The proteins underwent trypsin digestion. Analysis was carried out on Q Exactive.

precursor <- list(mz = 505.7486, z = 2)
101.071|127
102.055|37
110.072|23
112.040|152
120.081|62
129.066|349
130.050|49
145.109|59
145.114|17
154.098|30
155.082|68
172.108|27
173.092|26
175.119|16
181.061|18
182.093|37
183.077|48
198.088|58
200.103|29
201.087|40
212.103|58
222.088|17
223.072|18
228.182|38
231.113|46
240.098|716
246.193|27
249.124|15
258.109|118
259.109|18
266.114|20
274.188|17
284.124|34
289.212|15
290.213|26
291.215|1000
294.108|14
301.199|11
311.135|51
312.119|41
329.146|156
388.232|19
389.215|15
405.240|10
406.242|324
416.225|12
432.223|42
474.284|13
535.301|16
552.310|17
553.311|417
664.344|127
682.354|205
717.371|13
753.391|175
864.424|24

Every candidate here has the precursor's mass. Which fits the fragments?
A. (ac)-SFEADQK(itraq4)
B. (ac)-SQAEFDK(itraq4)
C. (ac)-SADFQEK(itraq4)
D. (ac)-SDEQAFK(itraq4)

The answer is B. Ion matches (b and y): 2 for A, 8 for B, 3 for C and 2 for D.

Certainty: 99%
Labelled peaks:
- 291.215: y1
- 406.242: y2
- 553.311: y3
- 682.354: y4
- 753.391: y5
- 130.050: b1
- 258.109: b2
- 329.146: b3
- 274.188: y1-NH3
- 388.232: y2-H2O
- 389.215: y2-NH3
- 535.301: y3-H2O
- 664.344: y4-H2O
- 864.424: y6-NH3
- 432.223: y6-H2O 2+
- 240.098: b2-H2O
- 311.135: b3-H2O
- 312.119: b3-NH3
- 102.055: a1
- 172.108: QA-CO internal
- 173.092: AE-CO internal
- 183.077: AE-H2O internal
- 200.103: QA internal
- 201.087: AE internal
- 101.071: immonium Q
- 120.081: immonium F
- 145.109: intact tag